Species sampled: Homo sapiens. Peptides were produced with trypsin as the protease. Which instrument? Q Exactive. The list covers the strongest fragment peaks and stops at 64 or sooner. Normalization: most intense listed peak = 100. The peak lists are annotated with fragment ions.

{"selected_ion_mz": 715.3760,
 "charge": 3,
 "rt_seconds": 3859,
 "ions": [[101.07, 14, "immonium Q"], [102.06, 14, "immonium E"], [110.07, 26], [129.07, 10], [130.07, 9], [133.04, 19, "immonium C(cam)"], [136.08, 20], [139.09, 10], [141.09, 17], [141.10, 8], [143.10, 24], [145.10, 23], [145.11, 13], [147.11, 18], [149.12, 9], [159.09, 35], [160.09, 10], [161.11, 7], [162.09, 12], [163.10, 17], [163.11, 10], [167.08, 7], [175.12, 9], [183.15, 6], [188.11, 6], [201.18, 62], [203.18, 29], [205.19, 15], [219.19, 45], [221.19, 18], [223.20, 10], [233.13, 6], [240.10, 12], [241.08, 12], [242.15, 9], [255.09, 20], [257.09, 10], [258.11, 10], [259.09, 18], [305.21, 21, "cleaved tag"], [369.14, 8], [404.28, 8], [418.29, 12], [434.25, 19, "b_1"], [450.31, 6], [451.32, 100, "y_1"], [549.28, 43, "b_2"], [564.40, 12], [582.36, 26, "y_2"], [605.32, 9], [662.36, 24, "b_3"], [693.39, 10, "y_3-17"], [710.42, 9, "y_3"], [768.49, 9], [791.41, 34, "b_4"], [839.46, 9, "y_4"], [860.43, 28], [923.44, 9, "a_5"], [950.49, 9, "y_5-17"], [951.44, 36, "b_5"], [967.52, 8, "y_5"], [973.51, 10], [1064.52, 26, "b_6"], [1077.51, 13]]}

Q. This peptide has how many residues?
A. Residue count: 12.

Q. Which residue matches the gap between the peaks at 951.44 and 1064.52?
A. The peaks are 113.08 apart, matching leucine or isoleucine (L/I) with residue mass 113.08.

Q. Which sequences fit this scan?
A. [iTRAQ8plex]-EDLEC[Carbamidomethyl]LIQEQMK[iTRAQ8plex] [high, 99%]

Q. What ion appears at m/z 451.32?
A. The ion y_1 gives the peak at m/z 451.32; it corresponds to the last residue (K), charge 1+.

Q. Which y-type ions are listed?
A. y1, y2, y3, y4 and y5.

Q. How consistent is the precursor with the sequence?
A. Calculated m/z 715.3778 implies an error of -2.5 ppm.

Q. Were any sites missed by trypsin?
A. Zero missed sites.